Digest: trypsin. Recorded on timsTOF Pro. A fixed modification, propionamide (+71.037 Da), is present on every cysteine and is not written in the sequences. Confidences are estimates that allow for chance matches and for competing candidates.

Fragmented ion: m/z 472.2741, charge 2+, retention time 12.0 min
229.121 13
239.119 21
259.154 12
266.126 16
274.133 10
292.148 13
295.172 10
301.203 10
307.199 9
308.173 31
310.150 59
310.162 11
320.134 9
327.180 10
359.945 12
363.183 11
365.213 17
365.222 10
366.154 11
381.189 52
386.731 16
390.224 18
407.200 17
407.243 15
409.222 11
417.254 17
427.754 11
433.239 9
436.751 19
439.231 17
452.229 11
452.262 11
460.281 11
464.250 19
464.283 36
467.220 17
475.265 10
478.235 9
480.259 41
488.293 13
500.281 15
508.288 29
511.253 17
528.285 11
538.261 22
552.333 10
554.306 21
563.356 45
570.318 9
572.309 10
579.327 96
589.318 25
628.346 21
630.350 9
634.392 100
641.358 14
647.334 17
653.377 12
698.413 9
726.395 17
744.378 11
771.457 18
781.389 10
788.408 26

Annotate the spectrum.
365.222 y(3) +FAK
464.283 y(4) +V
563.356 y(5) +V
634.392 y(6) +A
771.457 y(7) +H
436.751 y(8)++ +T
310.150 b(3) +ATH
381.189 b(4) +A
480.259 b(5) +V
579.327 b(6) +V
726.395 b(7) +F
427.754 y(8)-H2O++
363.183 b(4)-H2O
452.262 a(5)
308.173 internal HAV
407.243 internal HAVV
409.222 internal THAV

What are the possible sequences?
1. ATHAVVFAK, probability 0.99

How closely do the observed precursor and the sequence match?
The calculated value is m/z 472.2716, and the resulting error is +5.2 ppm.

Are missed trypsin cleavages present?
It has none.

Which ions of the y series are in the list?
y3, y4, y5, y6, y7 and y8.

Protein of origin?
Peroxisomal acyl-coenzyme A oxidase 3 (ACOX3, O15254), residues 204 to 212.